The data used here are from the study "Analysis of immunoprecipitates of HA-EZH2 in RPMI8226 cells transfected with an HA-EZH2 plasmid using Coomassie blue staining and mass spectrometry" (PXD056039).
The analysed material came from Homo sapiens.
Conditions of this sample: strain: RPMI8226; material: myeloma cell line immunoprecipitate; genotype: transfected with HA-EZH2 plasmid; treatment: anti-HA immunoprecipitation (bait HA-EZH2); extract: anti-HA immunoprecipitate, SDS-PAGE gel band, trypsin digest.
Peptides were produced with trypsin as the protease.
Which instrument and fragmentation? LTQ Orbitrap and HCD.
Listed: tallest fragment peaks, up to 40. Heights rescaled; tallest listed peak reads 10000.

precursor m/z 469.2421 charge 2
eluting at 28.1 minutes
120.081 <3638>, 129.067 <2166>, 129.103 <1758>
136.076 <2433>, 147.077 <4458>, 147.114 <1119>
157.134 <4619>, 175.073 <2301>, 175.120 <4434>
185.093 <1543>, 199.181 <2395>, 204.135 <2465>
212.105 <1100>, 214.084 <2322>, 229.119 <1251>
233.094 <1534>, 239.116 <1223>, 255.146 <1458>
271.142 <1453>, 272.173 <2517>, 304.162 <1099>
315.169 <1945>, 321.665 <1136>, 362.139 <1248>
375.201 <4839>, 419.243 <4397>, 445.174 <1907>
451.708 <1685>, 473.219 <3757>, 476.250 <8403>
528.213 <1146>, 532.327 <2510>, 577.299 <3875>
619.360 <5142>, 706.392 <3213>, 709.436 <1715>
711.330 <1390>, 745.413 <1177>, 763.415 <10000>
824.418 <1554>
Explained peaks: Imm-F = 120.081 | a2 = 147.077 | b2 = 175.073 | y1 = 175.120 | b3-H2O = 214.084 | y2-NH3 = 255.146 | y2 = 272.173 | y3 = 419.243 | y4 = 532.327 | y5 = 619.360 | y6 = 706.392 | y7 = 763.415
Best candidate: SSGSSLFPR (prob. 0.99)
Modifications: none | Precursor mass error: +3.4 ppm | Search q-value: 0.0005 | Protein: PAXIP1-associated glutamate-rich protein 1 (PAGR1, Q9BTK6) | Protein's organism: Homo sapiens | Order not shown by the fragments: none